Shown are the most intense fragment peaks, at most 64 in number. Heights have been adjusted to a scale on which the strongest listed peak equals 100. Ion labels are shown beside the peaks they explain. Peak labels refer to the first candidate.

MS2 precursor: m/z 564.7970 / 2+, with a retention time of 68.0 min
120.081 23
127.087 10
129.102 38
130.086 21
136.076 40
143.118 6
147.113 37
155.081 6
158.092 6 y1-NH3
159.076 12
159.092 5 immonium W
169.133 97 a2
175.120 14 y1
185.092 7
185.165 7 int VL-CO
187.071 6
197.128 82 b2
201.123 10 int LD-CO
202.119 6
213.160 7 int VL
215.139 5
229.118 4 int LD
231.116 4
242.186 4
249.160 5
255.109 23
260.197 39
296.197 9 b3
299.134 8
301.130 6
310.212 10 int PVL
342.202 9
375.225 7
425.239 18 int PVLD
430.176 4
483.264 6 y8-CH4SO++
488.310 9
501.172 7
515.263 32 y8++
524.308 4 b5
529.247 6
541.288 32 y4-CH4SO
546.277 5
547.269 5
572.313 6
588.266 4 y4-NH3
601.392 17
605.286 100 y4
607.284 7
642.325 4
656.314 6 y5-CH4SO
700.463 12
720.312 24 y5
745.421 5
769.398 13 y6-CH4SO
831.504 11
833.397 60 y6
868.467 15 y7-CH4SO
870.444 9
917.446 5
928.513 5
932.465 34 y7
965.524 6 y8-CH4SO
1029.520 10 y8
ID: VPVLDPM(+15.99)WR
Chance of being right: 99%
Lower-ranked matches: none found
Modified residues: oxidation on M7; Intensity explained: 58%; Bond coverage: 6 of 8; Organism: Dicentrarchus labrax; Neutral mass: 1127.579 Da

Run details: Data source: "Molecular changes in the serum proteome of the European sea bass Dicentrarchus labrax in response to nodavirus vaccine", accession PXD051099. Taxon: Dicentrarchus labrax. Sample conditions: material: blood serum. Digestion of the proteins employed trypsin. Note that the instrument was Orbitrap Exploris 480.